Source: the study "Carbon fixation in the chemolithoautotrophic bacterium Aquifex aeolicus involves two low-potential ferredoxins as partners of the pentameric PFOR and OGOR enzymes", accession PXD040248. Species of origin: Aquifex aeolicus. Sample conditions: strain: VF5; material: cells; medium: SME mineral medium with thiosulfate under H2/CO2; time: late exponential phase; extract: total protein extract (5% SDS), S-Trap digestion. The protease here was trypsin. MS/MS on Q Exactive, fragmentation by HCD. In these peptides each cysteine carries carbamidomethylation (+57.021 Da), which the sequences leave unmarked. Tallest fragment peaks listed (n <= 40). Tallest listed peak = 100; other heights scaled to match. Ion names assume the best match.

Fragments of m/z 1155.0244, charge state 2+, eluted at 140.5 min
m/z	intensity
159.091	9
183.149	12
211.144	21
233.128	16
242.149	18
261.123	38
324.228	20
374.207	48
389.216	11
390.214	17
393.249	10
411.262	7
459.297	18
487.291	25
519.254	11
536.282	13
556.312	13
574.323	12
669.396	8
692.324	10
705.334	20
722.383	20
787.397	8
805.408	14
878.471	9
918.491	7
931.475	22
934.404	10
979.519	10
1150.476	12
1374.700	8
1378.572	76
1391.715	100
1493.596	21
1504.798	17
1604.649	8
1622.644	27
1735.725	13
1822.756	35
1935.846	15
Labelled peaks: immonium W at 159.09, internal PI-CO at 183.15, internal PI at 211.14, a(2) at 233.13, b(2) at 261.12, internal PII at 324.23, b(3) at 374.21, y(3) at 390.21, internal PIIS at 411.26, a(4) at 459.30, b(4) at 487.29, y(4) at 519.25, b(5)-H2O at 556.31, b(5) at 574.32, b(6)-H2O at 669.40, y(5) at 705.33, b(8) at 931.48, y(7) at 934.40, y(9) at 1150.48, y(11) at 1378.57, y(12) at 1493.60, y(13) at 1622.64, y(14) at 1735.73, y(15) at 1822.76, y(16) at 1935.85
Match: YPIISIEDPMSENDWEGWK
P(correct): 99%
Modifications: none; Chemical formula: C105H149N23O34S; Precursor error: -0.7 ppm; Intensity explained: 67%; Bonds covered: 12 of 18; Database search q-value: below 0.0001; Protein: Enolase (eno, O66778); Protein positions: 277-295; Neutral mass: 2308.034 Da; Order taken from the database: Y1-P2, P9-M10, S11-E12, N13-D14, G17-K19
Apparently also in the isolation window: IQFTSDLLPSDITGVSVFNQK [z=2] - b(2) at 242.15, b(3) at 389.22, y(4) at 536.28, b(6) at 692.32, y(6) at 722.38, b(7) at 805.41, y(8) at 878.47, b(8) at 918.49, y(9) at 979.52, y(13) at 1391.72, y(14) at 1504.80